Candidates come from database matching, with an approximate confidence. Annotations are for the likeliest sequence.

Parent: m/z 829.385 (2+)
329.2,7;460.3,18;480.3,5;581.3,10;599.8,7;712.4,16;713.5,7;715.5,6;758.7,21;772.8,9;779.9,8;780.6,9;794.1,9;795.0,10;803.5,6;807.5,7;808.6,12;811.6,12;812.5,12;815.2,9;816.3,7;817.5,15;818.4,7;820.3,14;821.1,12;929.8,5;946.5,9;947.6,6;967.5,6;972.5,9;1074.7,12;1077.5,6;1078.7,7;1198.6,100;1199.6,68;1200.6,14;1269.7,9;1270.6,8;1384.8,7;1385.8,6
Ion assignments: {"y4": 480.3, "y5 +T": 581.3, "y6 +M": 712.4, "y8 +FL": 972.5, "y10 +PE": 1198.6, "y10++": 599.8, "y11 +A": 1269.7, "y12 +D": 1384.8, "y13++ +M": 758.7, "y14++ +A": 794.1, "b5": 460.3, "b9": 946.5, "b10 +M": 1077.5, "y7-H2O": 807.5, "precursor-H2O++": 820.3, "y6 M+1": 713.5, "b9 M+1": 947.6, "y10 M+1": 1199.6, "y11 M+1": 1270.6, "y12 M+1": 1385.8}
First choice: AAMDAPEFLMTDFAK
Reliability: 99%
Next best: n/a
Modified residues: none | Molecular formula: C74H112N16O23S2 | Monoisotopic mass: 1656.7528 Da | Matched intensity: 65% | Backbone bonds with an ion: 9 of 14 | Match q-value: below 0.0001

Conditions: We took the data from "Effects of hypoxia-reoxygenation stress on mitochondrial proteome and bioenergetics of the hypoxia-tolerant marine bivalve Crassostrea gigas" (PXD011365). Sample from Magallana gigas. The sample: material: gill mitochondria; extract: phosphoprotein-enriched mitochondrial proteins. Peptides were produced with trypsin as the protease. MS2 resolution: low (0.5 m/z tolerance).